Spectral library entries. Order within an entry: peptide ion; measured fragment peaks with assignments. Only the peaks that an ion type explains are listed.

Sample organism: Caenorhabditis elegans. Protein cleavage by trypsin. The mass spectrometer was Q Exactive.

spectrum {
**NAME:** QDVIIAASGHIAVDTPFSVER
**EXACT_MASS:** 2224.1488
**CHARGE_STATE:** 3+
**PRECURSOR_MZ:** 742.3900
175.118 ... 13.7 <y1> | 185.128 ... 15.6 <int. IA> | 213.159 ... 11.9 <int. VI> | 226.081 ... 11.5 <b2-H2O> |
227.175 ... 12.4 <int. II> | 244.092 ... 33.4 <b2> | 298.212 ... 12.5 <int. IIA> | 326.243 ... 12.6 <int. VII> |
334.173 ... 24.1 <int. FSV> | 343.159 ... 60.9 <b3> | 439.217 ... 33.2 <b4-NH3> | 487.754 ... 42.0 <b10-H2O++> |
544.296 ... 11.3 <b11-H2O++> | 551.316 ... 13.7 <b5-H2O> | 734.381 ... 39.7 <y6> | 828.918 ... 50.5 <y16++> |
835.435 ... 44.2 <y7> | 885.458 ... 54.1 <y17++> | 941.996 ... 30.5 <y18++> | 950.463 ... 49.4 <y8> |
1049.529 ... 55.3 <y9> | 1120.556 ... 100.0 <y10> | 1233.646 ... 48.4 <y11>
}
Probability: 99%